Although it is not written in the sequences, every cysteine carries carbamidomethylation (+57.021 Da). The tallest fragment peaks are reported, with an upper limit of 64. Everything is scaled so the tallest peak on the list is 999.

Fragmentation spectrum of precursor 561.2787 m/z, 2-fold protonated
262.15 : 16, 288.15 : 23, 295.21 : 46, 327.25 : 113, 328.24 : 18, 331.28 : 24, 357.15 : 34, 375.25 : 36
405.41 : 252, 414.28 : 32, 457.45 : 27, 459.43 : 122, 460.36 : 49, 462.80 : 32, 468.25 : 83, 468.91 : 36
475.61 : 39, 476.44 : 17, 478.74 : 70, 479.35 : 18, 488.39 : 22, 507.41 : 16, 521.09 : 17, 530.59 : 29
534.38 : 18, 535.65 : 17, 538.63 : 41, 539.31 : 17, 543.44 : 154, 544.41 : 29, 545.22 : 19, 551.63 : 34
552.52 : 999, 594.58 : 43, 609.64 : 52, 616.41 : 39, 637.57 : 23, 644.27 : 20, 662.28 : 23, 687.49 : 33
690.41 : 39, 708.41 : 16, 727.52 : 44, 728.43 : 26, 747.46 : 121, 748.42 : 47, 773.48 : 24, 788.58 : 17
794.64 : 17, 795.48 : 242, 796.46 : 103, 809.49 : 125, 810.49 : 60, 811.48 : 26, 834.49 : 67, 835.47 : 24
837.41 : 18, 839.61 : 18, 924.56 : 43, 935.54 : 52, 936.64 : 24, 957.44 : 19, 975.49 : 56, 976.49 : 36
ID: ADTSGMVEAIK
Conf.: 99%
Modifications: none
Chemical formula: C46H80N12O18S
Precursor mass error: -0.5 ppm
Matched intensity: 48%
Backbone bonds with an ion: 7 of 10
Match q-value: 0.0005
Protein match: Translation initiation factor IF-2, chloroplastic (CHLRE_07g341850v5, A0A2K3DKN2)
Protein positions: 754-764
Precursor neutral mass: 1120.543 Da
Residues the ladder does not order: A1-D2, M6-V7, A9-I10
Peak annotations: 288.15 -> b(3)+, 331.28 -> y(3)+, 357.15 -> b(4)-H2O+, 375.25 -> b(4)+, 414.28 -> b(5)-H2O+, 459.43 -> y(9)-H2O++, 460.36 -> y(4)+, 468.25 -> y(9)++, 552.52 -> parent-H2O++, 644.27 -> b(7)-H2O+, 662.28 -> b(7)+, 690.41 -> y(6)+, 747.46 -> y(7)+, 748.42 -> y(7)+ isotope, 834.49 -> y(8)+, 835.47 -> y(8)+ isotope, 935.54 -> y(9)+, 936.64 -> y(9)+ isotope, 975.49 -> b(10)+, 976.49 -> b(10)+ isotope

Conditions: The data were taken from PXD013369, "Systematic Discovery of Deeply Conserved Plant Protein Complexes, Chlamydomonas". Taxon: Chlamydomonas reinhardtii. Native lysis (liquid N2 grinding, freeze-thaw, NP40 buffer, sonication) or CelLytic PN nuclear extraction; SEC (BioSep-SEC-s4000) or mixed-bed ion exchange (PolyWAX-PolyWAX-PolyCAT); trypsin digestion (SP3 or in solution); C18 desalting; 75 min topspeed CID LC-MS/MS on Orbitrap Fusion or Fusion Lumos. The sample: run type: fraction series; strain: UTEX 2337 (cell wall-less); material: whole cells; extract: nuclear extract (CelLytic PN kit); method: size exclusion fractionation (BioSep-SEC-s4000), Orbitrap Fusion; fraction: 27. Proteolysis was carried out with trypsin. Fragment m/z values are accurate only to about 0.5.